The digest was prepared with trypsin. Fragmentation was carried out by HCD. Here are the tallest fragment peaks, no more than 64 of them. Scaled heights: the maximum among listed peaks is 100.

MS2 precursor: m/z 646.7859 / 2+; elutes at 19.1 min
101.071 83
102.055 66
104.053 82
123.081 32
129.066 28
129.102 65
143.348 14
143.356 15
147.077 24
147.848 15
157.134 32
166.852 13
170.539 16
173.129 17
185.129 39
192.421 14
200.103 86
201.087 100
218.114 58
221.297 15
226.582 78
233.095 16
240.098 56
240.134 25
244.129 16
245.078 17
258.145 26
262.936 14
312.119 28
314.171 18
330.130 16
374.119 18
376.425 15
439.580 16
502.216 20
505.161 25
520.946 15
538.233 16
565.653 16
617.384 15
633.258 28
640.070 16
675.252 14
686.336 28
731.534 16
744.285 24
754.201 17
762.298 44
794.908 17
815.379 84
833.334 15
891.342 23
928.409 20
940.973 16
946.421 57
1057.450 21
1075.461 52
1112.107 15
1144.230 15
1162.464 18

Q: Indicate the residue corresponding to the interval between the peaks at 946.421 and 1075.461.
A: Gap of 129.040 observed, consistent with residue mass 129.043 for glutamate (E).

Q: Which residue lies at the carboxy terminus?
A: The residue is alanine (A).

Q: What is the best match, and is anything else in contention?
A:
  LAEKDEEMEQA - confident, 99%

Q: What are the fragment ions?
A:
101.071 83 imm(Q)
102.055 66 imm(E)
104.053 82 imm(M)
123.081 32 none
129.066 28 none
129.102 65 none
143.348 14 none
143.356 15 none
147.077 24 none
147.848 15 none
157.134 32 a2+
166.852 13 none
170.539 16 none
173.129 17 none
185.129 39 b2+
192.421 14 none
200.103 86 y2-H2O+
201.087 100 y2-NH3+
218.114 58 y2+
221.297 15 none
226.582 78 none
233.095 16 none
240.098 56 none
240.134 25 none
244.129 16 none
245.078 17 none
258.145 26 none
262.936 14 none
312.119 28 none
314.171 18 b3+
330.130 16 y3-NH3+
374.119 18 internal DEE
376.425 15 none
439.580 16 none
502.216 20 internal EKDE
505.161 25 internal DEEM
520.946 15 none
538.233 16 b9++
565.653 16 none
617.384 15 none
633.258 28 none
640.070 16 none
675.252 14 none
686.336 28 b6+
731.534 16 none
744.285 24 none
754.201 17 none
762.298 44 none
794.908 17 none
815.379 84 b7+
833.334 15 none
891.342 23 none
928.409 20 b8-H2O+
940.973 16 none
946.421 57 b8+
1057.450 21 b9-H2O+
1075.461 52 b9+
1112.107 15 none
1144.230 15 none
1162.464 18 y10-NH3+

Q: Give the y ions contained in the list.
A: y2.

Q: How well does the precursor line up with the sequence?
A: From the calculated m/z, 646.7874, an error of -2.3 ppm follows.

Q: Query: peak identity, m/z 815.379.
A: The peak at m/z 815.379 comes from b7+, that is, the first 7 residues (LAEKDEE), charge 1+.